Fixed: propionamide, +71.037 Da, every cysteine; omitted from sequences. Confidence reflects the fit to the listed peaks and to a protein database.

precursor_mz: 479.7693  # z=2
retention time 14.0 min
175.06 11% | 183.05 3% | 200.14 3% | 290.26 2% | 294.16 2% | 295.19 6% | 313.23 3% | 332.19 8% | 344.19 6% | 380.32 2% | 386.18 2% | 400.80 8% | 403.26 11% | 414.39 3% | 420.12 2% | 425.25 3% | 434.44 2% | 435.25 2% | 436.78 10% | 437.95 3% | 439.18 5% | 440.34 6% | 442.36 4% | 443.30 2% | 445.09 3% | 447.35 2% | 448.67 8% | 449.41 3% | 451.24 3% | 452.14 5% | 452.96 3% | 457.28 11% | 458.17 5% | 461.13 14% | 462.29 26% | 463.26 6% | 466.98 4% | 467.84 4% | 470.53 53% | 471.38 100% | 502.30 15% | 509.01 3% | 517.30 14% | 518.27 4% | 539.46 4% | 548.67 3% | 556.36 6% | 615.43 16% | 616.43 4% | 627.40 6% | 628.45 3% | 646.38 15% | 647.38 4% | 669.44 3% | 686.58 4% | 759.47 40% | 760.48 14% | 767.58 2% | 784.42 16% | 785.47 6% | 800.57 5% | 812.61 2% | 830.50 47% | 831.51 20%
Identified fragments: {"175.06": "y1", "183.05": "b2-NH3", "200.14": "b2", "290.26": "y2", "295.19": "b3-H2O", "313.23": "b3", "403.26": "y3", "425.25": "b4-NH3", "442.36": "b4", "470.53": "parent-H2O++", "517.30": "y4", "518.27": "y4 iso1", "556.36": "b5", "646.38": "y5", "647.38": "y5 iso1", "669.44": "b6", "759.47": "y6", "760.48": "y6 iso1", "784.42": "b7", "785.47": "b7 iso1", "830.50": "y7", "831.51": "y7 iso1"}
Ranked matches: {"KALENIDR": "99%"}
Chemical formula: C40H71N13O14; Calculated monoisotopic mass: 957.5243 Da; Precursor error: -0.3 ppm; Explained intensity: 47%; Order taken from the database: none

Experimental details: The sample: run type: fraction series; organism: Methanosaeta and Candidatus Velamenicoccus archaeovorus (enrichment culture); material: cells; medium: methanogenic medium with limonene as carbon source; extract: 10 000 S pellet (10kS cells); fraction: gel slice 02. Cleavage enzyme: trypsin. Spectra were acquired by CID fragmentation; the instrument was LTQ Orbitrap Velos. Fragments were measured at unit resolution, so match them within 0.5 m/z.